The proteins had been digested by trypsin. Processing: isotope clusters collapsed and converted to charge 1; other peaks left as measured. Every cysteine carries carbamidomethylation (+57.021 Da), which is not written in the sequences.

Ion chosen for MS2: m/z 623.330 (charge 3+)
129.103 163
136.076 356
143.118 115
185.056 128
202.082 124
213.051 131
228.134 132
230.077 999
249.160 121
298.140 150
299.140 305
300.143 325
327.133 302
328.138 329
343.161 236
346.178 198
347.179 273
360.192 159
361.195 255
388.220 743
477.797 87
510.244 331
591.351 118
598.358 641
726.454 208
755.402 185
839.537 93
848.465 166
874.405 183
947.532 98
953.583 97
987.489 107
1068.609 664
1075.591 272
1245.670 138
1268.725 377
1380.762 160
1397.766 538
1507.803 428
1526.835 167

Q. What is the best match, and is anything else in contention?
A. DNIQESLN[Deamidated]NLKPLPGSK
Certainty: very likely, 95%

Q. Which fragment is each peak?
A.
b(2)	230.077
y(4)	388.220
y(10)	1068.609
y(6)	598.358
y(13)	1397.766
y(14)-H2O	1507.803
y(12)	1268.725
b(3)	343.161
y(7)	726.454
y(1)-H2O	129.103
int(NI)	228.134
b(2)-NH3	213.051
a(2)	202.082
y(11)++	591.351
y(9)	953.583
y(8)	839.537

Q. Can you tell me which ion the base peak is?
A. Peak m/z 230.077 -> b(2): the first 2 residues (DN), charge 1+.

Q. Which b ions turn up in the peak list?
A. b2 and b3.

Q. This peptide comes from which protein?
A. SFRICE_007878 (SFRICE_007878, A0A2H1W9Q6, Spodoptera frugiperda), residues 469 to 485; number of other genes with the same peptide: 2.

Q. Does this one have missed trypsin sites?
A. The peptide contains none.